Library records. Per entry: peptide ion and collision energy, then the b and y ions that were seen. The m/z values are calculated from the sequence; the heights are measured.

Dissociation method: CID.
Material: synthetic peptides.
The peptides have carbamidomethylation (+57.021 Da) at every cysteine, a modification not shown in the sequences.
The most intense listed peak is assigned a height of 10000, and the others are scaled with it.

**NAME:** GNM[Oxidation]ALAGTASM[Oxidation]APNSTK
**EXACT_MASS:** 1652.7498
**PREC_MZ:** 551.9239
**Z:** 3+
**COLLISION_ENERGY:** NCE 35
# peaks
172.072	1206 (b(2))
248.160	284 (y(2))
273.648	360 (y(5)^2)
309.166	880 (y(6)^2)
319.107	3386 (b(3))
335.193	456 (y(3))
390.144	2206 (b(4))
426.200	3083 (y(8)^2)
449.235	141 (y(4))
461.719	1377 (y(9)^2)
503.228	6064 (b(5))
546.288	2233 (y(5))
574.265	4456 (b(6))
576.272	5210 (y(12)^2)
617.325	4397 (y(6))
631.287	399 (b(7))
632.814	4319 (y(13)^2)
668.332	5942 (y(14)^2)
741.850	10000 (y(15)^2)
764.361	2242 (y(7))
803.372	2307 (b(9))
851.393	3269 (y(8))
890.404	240 (b(10))
922.430	593 (y(9))
1023.478	31 (y(10))
1037.439	1523 (b(11))
1080.499	82 (y(11))
1108.476	1527 (b(12))
1151.536	24 (y(12))
1205.529	25 (b(13))

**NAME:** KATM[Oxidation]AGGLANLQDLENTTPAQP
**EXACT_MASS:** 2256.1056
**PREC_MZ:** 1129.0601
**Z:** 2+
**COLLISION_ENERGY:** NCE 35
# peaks
412.219	1667 (y(4))
448.222	44 (b(4))
513.267	403 (y(5))
519.260	152 (b(5))
576.281	73 (b(6))
614.314	151 (y(6))
633.302	60 (b(7))
644.322	21 (b(13)^2)
728.357	206 (y(7))
746.387	345 (b(8))
765.385	45 (b(15)^2)
817.424	671 (b(9))
822.406	121 (b(16)^2)
857.400	328 (y(8))
872.930	124 (b(17)^2)
923.454	1045 (b(18)^2)
931.467	424 (b(10))
970.484	632 (y(9))
1007.499	992 (b(20)^2)
1044.551	999 (b(11))
1071.528	10000 (b(21)^2)
1085.511	318 (y(10))
1172.609	623 (b(12))
1213.570	347 (y(11))
1287.636	509 (b(13))
1326.654	289 (y(12))
1400.720	737 (b(14))
1440.697	293 (y(13))
1511.734	220 (y(14))
1529.763	803 (b(15))
1624.818	69 (y(15))
1643.806	308 (b(16))
1681.839	56 (y(16))
1738.861	87 (y(17))
1744.853	572 (b(17))
1809.898	89 (y(18))
1845.901	3562 (b(18))
1942.954	19 (b(19))
1956.933	39 (y(19))

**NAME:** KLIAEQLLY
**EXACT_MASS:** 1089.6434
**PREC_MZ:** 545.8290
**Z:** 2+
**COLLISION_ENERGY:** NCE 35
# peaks
182.081	2500 (y(1))
242.186	107 (b(2))
295.165	1069 (y(2))
342.208	26 (b(6)^2)
355.270	837 (b(3))
398.750	932 (b(7)^2)
408.249	279 (y(3))
426.307	518 (b(4))
455.292	3472 (b(8)^2)
536.308	1305 (y(4))
555.350	1421 (b(5))
665.350	317 (y(5))
683.409	637 (b(6))
736.388	601 (y(6))
796.493	3743 (b(7))
849.472	154 (y(7))
909.577	10000 (b(8))
962.556	9 (y(8))

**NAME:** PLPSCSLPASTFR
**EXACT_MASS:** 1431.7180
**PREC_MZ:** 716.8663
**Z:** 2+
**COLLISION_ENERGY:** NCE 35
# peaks
211.144	53 (b(2))
308.197	13 (b(3))
322.187	34 (y(2))
395.229	35 (b(4))
396.224	9 (y(7)^2)
423.235	59 (y(3))
510.267	85 (y(4))
519.755	93 (y(9)^2)
555.260	73 (b(5))
563.271	27 (y(10)^2)
581.304	35 (y(5))
611.798	10000 (y(11)^2)
642.292	77 (b(6))
668.340	381 (y(12)^2)
678.357	1586 (y(6))
755.376	306 (b(7))
791.441	195 (y(7))
852.428	16 (b(8))
878.473	345 (y(8))
923.466	30 (b(9))
1010.498	31 (b(10))
1038.504	255 (y(9))
1111.545	10 (b(11))
1125.536	184 (y(10))
1222.589	1178 (y(11))
1258.614	38 (b(12))
1335.673	11 (y(12))

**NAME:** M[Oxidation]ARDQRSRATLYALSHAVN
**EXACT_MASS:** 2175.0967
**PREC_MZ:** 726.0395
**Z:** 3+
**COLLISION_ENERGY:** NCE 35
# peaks
219.080	6 (b(2))
232.129	57 (y(2))
245.608	23 (b(4)^2)
303.166	74 (y(3))
356.193	81 (y(7)^2)
375.181	170 (b(3))
387.687	132 (b(6)^2)
431.203	45 (b(7)^2)
440.225	263 (y(4))
490.208	10000 (b(4))
494.267	32 (y(9)^2)
509.254	234 (b(8)^2)
527.257	342 (y(5))
544.773	167 (b(9)^2)
544.790	167 (y(10)^2)
580.309	559 (y(11)^2)
618.266	629 (b(5))
640.341	630 (y(6))
651.838	983 (b(11)^2)
658.359	243 (y(12)^2)
711.378	607 (y(7))
733.370	161 (b(12)^2)
768.889	851 (b(13)^2)
774.368	153 (b(6))
779.926	187 (y(14)^2)
825.431	1991 (b(14)^2)
843.955	7313 (y(15)^2)
861.400	1252 (b(7))
868.947	1305 (b(15)^2)
874.442	230 (y(8))
901.469	471 (y(16)^2)
937.476	1221 (b(16)^2)
972.995	476 (b(17)^2)
979.519	91 (y(17)^2)
987.526	134 (y(9))
1017.501	21 (b(8))
1022.529	413 (b(18)^2)
1088.538	60 (b(9))
1088.573	60 (y(10))
1159.611	124 (y(11))
1189.585	16 (b(10))
1302.670	7 (b(11))
1315.712	32 (y(12))
1402.744	57 (y(13))

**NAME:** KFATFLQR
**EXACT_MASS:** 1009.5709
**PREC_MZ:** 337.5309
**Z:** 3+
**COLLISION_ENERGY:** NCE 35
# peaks
152.092	305 (y(2)^2)
174.108	20 (b(3)^2)
175.119	1478 (y(1))
208.634	5913 (y(3)^2)
276.171	309 (b(2))
282.169	1818 (y(4)^2)
298.166	944 (b(5)^2)
303.178	10000 (y(2))
347.208	315 (b(3))
354.708	5991 (b(6)^2)
368.211	97 (y(6)^2)
416.262	7642 (y(3))
418.737	625 (b(7)^2)
441.745	274 (y(7)^2)
448.255	3665 (b(4))
563.330	343 (y(4))
595.324	6143 (b(5))
664.378	12 (y(5))
708.408	171 (b(6))
836.466	3 (b(7))